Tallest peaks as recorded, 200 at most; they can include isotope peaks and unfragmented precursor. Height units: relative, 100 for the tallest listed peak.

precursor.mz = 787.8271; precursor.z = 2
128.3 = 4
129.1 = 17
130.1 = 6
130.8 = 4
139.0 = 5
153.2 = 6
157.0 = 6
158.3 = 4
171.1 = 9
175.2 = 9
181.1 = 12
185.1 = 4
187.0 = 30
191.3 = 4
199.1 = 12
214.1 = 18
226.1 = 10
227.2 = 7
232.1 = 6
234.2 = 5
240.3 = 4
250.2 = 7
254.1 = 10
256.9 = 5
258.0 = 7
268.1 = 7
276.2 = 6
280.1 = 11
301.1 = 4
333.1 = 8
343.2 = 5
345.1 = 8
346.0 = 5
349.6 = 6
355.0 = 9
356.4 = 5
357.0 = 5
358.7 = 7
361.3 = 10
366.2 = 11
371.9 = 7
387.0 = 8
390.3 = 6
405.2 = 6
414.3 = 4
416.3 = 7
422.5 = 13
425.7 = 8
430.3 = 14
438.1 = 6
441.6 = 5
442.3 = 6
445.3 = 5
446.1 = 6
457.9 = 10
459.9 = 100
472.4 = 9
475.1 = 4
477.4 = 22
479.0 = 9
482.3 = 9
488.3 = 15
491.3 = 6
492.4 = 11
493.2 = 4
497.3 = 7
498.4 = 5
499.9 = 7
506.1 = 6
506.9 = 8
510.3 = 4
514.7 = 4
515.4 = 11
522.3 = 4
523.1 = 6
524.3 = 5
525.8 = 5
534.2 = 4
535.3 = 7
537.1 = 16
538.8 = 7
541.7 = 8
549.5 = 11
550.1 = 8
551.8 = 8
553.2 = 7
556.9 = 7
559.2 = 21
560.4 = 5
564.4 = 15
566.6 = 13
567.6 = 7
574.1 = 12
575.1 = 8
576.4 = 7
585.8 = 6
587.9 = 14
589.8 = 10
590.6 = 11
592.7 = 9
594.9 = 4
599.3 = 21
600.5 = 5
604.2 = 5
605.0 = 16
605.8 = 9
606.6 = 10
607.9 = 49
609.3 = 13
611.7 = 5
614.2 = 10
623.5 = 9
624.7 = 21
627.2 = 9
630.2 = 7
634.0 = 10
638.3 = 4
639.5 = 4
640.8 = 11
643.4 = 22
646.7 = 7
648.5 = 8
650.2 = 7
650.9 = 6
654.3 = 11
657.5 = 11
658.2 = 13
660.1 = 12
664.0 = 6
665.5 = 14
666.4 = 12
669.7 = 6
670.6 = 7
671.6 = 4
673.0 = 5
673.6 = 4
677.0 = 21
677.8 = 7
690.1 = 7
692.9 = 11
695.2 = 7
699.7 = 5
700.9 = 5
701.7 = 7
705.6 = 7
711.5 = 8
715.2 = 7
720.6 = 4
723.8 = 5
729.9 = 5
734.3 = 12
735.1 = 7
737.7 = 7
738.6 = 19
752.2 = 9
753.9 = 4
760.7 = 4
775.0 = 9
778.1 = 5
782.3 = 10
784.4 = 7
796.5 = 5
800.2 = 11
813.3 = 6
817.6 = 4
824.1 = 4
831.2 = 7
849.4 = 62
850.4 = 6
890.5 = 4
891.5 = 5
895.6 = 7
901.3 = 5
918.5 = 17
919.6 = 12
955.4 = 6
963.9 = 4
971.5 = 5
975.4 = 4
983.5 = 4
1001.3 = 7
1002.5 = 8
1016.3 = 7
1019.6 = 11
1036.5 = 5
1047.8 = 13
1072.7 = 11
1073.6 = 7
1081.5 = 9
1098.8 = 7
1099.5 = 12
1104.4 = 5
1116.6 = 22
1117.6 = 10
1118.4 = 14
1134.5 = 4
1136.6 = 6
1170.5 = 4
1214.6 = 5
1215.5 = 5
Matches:
  SSGEPTS[Phospho]PSTSSNTR	very high
Explained intensity: 23% | Cleavages seen: 8 of 14 | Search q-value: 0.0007 | Protein: Heterogeneous nuclear rnp K-like protein 2 (HEK2, P38199) | Taxon: Saccharomyces cerevisiae | Neutral mass: 1573.640 Da | Stretches of unproven order: S1-G3, P5-S7, P8-S9, T14-R15
Marked peaks:
175.2 → b2+ or y1+
214.1 → b3-H2O+
232.1 → b3+
276.2 → y2+
343.2 → b4-H2O+
361.3 → b4+
390.3 → y3+
430.3 → a5+
459.9 → y9-H3PO4++
477.4 → y4+
564.4 → y5+
607.9 → y11++
665.5 → y6+
849.4 → y8+
850.4 → y8+ M+1
918.5 → y9-H3PO4+
919.6 → y9-H3PO4+ M+1
1019.6 → y10-H3PO4+
1099.5 → y10-H2O+
1116.6 → y11-H3PO4+
1214.6 → y11+

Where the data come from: Sample source (organism): Saccharomyces cerevisiae. Digested with trypsin. The experiment used Orbitrap Fusion Lumos as its mass spectrometer. Fragment masses are of low resolution, good to about 0.5 m/z.